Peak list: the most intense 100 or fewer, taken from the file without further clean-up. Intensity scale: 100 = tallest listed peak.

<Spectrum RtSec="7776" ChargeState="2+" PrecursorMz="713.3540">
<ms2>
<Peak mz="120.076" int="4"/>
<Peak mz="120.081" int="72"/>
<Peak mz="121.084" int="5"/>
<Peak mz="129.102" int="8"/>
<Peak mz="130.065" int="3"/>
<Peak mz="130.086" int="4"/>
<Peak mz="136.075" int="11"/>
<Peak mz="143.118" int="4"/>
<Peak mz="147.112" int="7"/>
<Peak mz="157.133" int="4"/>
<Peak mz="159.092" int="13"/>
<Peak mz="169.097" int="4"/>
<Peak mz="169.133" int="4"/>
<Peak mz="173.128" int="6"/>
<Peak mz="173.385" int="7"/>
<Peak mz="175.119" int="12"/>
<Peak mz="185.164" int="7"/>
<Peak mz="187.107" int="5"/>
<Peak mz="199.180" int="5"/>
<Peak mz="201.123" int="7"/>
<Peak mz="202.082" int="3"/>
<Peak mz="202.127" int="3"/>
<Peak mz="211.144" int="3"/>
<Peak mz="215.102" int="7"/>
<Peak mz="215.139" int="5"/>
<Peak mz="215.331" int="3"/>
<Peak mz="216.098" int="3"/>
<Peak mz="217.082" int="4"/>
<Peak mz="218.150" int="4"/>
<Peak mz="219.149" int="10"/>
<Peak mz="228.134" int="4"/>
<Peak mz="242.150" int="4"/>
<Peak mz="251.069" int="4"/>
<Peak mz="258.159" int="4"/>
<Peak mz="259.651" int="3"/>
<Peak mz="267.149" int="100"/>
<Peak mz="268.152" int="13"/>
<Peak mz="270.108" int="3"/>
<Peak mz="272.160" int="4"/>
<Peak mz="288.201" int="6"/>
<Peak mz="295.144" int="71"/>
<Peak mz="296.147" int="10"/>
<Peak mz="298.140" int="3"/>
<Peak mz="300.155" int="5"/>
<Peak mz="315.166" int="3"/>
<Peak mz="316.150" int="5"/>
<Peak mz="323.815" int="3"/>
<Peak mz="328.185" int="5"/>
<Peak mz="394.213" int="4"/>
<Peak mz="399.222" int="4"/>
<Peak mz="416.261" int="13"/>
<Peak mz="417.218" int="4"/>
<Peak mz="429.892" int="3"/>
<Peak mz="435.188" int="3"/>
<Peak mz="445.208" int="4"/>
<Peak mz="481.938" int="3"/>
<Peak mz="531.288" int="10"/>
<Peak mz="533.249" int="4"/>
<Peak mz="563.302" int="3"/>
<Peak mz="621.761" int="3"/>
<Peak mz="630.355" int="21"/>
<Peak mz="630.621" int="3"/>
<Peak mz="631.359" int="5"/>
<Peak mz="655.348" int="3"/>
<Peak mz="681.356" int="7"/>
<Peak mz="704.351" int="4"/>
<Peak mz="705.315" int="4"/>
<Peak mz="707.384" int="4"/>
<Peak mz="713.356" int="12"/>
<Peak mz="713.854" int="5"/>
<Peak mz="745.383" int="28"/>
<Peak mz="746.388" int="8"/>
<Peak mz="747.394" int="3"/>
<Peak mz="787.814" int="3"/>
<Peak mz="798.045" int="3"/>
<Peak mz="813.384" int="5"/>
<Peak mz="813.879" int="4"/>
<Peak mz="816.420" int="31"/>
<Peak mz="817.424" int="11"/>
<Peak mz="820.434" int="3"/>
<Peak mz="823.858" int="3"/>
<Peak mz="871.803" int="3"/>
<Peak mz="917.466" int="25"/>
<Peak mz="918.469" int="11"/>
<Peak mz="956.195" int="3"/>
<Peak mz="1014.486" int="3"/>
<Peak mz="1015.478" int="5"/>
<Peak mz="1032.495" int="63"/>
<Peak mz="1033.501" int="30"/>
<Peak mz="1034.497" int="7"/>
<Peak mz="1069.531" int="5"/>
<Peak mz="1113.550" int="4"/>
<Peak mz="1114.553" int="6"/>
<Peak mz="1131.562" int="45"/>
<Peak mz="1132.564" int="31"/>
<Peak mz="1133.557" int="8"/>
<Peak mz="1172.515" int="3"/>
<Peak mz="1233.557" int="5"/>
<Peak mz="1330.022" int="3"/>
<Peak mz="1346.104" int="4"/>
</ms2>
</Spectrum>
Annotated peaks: immonium F = 120.081, immonium F+i = 121.084, y1 = 175.119, internal-VD-CO = 187.107, internal-VD = 215.102, internal-DT = 217.082, internal-QI = 242.150, a2 = 267.149, a2+i = 268.152, y2 = 288.201, b2 = 295.144, b2+i = 296.147, internal-VDT-H2O = 298.140, internal-VDT = 316.150, b3 = 394.213, y3 = 416.261, y4 = 531.288, y5 = 630.355, y5+i = 631.359, precursor-H2O(2+) = 704.351, precursor(2+) = 713.356, precursor(2+)+i = 713.854, y6 = 745.383, y6+i = 746.388, y6+2i = 747.394, y7 = 816.420, y7+i = 817.424, y8 = 917.466, y8+i = 918.469, y9-H2O = 1014.486, y9 = 1032.495, y9+i = 1033.501, y9+2i = 1034.497, y10-H2O = 1113.550, y10 = 1131.562, y10+i = 1132.564
Best match: FFVDTADVDQIR (0.99)
Mods: none | Molecular formula: C64H96N16O21 | Monoisotopic mass: 1424.6936 Da | Error: -0.1 ppm | Intensity explained: 70% | Bond coverage: 10 of 11

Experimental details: Sample details: organism: human gut microbiota; material: fecal microbes (stool). Digestion of the proteins employed trypsin. For these measurements the instrument was Orbitrap Fusion and fragmentation was done by HCD.